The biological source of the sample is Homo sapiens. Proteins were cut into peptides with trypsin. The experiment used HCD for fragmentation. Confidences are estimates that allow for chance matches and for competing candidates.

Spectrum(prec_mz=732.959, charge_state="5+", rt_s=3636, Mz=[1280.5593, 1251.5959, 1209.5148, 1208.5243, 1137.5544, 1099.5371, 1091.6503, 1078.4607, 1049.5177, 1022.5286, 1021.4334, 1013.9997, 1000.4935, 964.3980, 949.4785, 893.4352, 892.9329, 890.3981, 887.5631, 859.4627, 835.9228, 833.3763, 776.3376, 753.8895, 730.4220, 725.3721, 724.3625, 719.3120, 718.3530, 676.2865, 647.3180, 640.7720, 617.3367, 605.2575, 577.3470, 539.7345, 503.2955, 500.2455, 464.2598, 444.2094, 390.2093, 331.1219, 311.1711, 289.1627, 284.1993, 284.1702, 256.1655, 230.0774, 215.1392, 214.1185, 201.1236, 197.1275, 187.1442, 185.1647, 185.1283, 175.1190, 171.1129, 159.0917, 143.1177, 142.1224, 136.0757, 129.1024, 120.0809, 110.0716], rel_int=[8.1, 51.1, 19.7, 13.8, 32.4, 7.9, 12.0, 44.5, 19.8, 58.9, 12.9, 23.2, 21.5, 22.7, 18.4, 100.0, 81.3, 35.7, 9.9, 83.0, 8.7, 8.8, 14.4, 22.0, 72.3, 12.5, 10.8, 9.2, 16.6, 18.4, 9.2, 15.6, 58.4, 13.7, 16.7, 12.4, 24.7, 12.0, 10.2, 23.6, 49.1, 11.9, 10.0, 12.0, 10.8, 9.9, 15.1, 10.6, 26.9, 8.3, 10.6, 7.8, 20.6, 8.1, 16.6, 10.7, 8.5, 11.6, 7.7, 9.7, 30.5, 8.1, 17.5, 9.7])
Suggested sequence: VNLHLPRFEVEDGYDLEAVLAAMGMGDAFSEHK, high
Chemical formula: C162H246N42O51S2 | Calculated monoisotopic mass: 3659.7389 Da | Protein's organism: Homo sapiens | Order not fixed by the main ion series: V1-N2, L3-H4, P6-E11, Y14-D15, V19-L20, S30-E31, H32-K33
Fragment assignments: imm. H (110.0716), imm. F (120.0809), y_1-H2O (129.1024), imm. Y (136.0757), b_2 (214.1185), internal LAA (256.1655), y_2 (284.1702), internal AVL (284.1993), b_4 (464.2598), y_4 (500.2455), y_10 2+ (539.7345), b_5 (577.3470), y_11 2+ (605.2575), y_12 2+ (640.7720), y_5 (647.3180), y_13 2+ (676.2865), y_6 (718.3530), b_12 2+ (725.3721), b_13 2+ (753.8895), y_22 3+ (776.3376), y_7 (833.3763), y_8 (890.3981), b_15 2+ (892.9329), b_15 2+ iso1 (893.4352), b_16 2+ (949.4785), b_17 2+ (1013.9997), y_9 (1021.4334), b_18 2+ (1049.5177), y_10 (1078.4607), y_11 (1209.5148), y_12 (1280.5593)
Further peaks fit a co-eluting peptide: LTNDYELNITNR [z=2] - y_1 (175.1190), b_2 (215.1392), y_2 (289.1627), y_3 (390.2093), b_4 (444.2094), y_4 (503.2955), y_5 (617.3367), y_6 (730.4220), y_7 (859.4627), y_8 (1022.5286), y_9 (1137.5544), y_10 (1251.5959)